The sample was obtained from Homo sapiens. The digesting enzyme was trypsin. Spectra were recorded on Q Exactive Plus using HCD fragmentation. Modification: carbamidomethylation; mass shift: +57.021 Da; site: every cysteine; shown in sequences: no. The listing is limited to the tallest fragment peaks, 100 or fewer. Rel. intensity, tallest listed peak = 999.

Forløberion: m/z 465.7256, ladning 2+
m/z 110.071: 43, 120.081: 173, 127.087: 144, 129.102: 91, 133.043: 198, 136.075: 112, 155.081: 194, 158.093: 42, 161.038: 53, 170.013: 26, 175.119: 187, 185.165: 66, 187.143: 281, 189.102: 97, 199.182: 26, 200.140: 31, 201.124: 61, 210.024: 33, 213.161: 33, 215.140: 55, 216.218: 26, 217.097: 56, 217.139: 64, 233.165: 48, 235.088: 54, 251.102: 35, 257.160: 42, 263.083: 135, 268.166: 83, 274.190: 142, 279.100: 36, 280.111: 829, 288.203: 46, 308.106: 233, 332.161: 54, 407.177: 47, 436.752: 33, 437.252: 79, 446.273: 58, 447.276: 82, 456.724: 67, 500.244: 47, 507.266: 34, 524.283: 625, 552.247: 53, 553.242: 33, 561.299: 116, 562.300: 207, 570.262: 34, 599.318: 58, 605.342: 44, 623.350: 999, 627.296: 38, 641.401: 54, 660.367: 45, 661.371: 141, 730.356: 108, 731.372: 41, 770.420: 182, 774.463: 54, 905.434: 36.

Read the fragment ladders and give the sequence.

The precursor has m/z 465.7256 and charge 2+, which gives a neutral mass of 929.437 Da.

y ladder from the C-terminus, baseline water + proton = 19.018:
y1 175.119: +156.101 = R
y2 274.190: +99.071 = V
y3 437.252: +163.062 = Y
y4 524.283: +87.031 = S
y5 623.350: +99.067 = V
y6 770.420: +147.070 = F
Last y -> MH+ (whole peptide): 160.02 = C(+57.02)

b ladder, read from the N-terminal end, beginning with a proton (1.007):
b2 308.106: +307.099 = tentatively C(+57.02) + F, order unknown
b3 407.177: +99.071 = V

The matching peptide is CFVSYVR; 929.443 Da is its calculated mass.

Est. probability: 0.90
Annotation: 120.081: imm. F, 133.043: a1, 136.075: imm. Y, 158.093: y1-17, 175.119: y1, 251.102: int. SY, 257.160: y2-17, 274.190: y2, 280.111: a2, 308.106: b2, 407.177: b3, 437.252: y3, 456.724: precursor-18^2+, 524.283: y4, 605.342: y5-18, 623.350: y5, 770.420: y6